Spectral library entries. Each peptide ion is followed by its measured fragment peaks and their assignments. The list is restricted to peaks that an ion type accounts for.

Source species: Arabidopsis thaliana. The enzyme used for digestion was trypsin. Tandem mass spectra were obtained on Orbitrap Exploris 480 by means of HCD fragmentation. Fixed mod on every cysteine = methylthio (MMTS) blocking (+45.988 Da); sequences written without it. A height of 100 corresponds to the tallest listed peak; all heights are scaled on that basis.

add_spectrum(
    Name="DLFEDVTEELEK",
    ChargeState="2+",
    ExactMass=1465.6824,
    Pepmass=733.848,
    peaks=[(120.081,100,"immonium F"),(129.103,6,"y1-H2O"),(130.087,4,"y1-NH3"),(147.113,8,"y1"),(201.124,88,"a2"),(229.119,52,"b2"),(231.099,2,"int. TE"),(233.166,3,"int. LF-CO"),(243.135,2,"int. EL"),(245.078,3,"int. ED"),(249.124,19,"int. FE-CO"),(258.146,5,"y2-H2O"),(259.094,2,"int. EE"),(261.160,2,"int. LF"),(276.156,8,"y2"),(277.119,17,"int. FE"),(360.141,4,"int. TEE"),(372.179,3,"int. EEL"),(376.188,11,"b3"),(389.240,13,"y3"),(392.146,18,"int. FED"),(445.192,3,"int. EDVT"),(473.226,2,"y8-NH3^2"),(500.274,2,"y4-H2O"),(501.220,2,"int. EELE"),(505.230,2,"b4"),(518.284,11,"y4"),(629.315,2,"y5-H2O"),(647.327,15,"y5"),(748.374,38,"y6"),(847.443,21,"y7"),(944.457,4,"y8-H2O"),(962.470,56,"y8"),(1073.500,11,"y9-H2O"),(1091.512,46,"y9"),(1238.582,28,"y10")]
)
P(correct): 99%

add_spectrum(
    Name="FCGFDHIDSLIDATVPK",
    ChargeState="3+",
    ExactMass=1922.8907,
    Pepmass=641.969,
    peaks=[(120.081,100,"immonium F"),(129.103,8,"y1-H2O"),(130.087,3,"y1-NH3"),(147.113,6,"y1"),(226.156,8,"y2-H2O"),(244.166,54,"y2"),(269.079,21,"a2"),(297.073,4,"b2"),(300.157,3,"int. IDA"),(343.235,4,"y3"),(457.185,4,"int. GFDH"),(630.347,8,"y6"),(654.864,5,"y12^2"),(743.434,5,"y7"),(814.421,6,"y15^2"),(1058.575,6,"y10"),(1181.473,3,"b10")]
)
P(correct): 99%

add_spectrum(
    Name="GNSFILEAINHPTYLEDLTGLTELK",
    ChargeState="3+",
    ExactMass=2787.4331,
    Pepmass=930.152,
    peaks=[(120.081,23,"immonium F"),(147.113,16,"y1"),(155.046,15,"b2-NH3"),(172.072,49,"b2"),(207.113,18,"int. SF-CO"),(235.108,17,"int. SF"),(241.094,49,"b3-H2O"),(242.078,10,"b3-NH3"),(243.134,10,"int. LE"),(252.110,16,"int. NH"),(259.105,50,"b3"),(260.198,22,"y2"),(314.172,15,"int. LEA"),(348.192,14,"int. SFI"),(378.178,16,"a4"),(388.162,39,"b4-H2O"),(389.144,23,"b4-NH3"),(389.240,11,"y3"),(406.173,17,"b4"),(427.257,10,"int. ILEA"),(490.288,23,"y4"),(491.259,12,"a5"),(501.246,12,"b5-H2O"),(502.229,12,"b5-NH3"),(519.256,14,"b5"),(660.396,26,"y6"),(761.444,29,"y7"),(865.457,16,"y15^2"),(874.525,24,"y8"),(922.477,12,"y16^2"),(922.978,19,"y16^2 iso1"),(989.553,18,"y9"),(1014.539,36,"y18^2"),(1070.057,12,"y19-H2O^2"),(1079.060,42,"y19^2"),(1118.597,25,"y10"),(1127.094,15,"y20-NH3^2"),(1135.602,81,"y20^2"),(1183.636,10,"y21-NH3^2"),(1192.144,37,"y21^2"),(1231.683,15,"y11"),(1265.682,17,"y22^2"),(1394.745,13,"y12"),(1495.791,10,"y13"),(1574.831,9,"y14-H2O"),(1592.845,100,"y14"),(1843.937,9,"y16")]
)
P(correct): 99%

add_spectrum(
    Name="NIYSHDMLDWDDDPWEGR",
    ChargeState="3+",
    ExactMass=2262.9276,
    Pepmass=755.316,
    peaks=[(159.092,36,"immonium W"),(175.119,8,"y1"),(200.140,37,"a2"),(228.135,8,"b2"),(232.141,15,"y2"),(274.120,6,"int. DW-CO"),(302.115,5,"int. DW"),(322.662,14,"y5^2"),(361.185,9,"y3"),(547.263,11,"y4"),(644.316,100,"y5"),(730.317,7,"b6"),(759.346,13,"y6"),(861.362,9,"b7"),(874.371,15,"y7"),(974.441,7,"b8"),(989.401,17,"y8"),(1089.471,14,"b9"),(1290.495,6,"y10")]
)
P(correct): 99%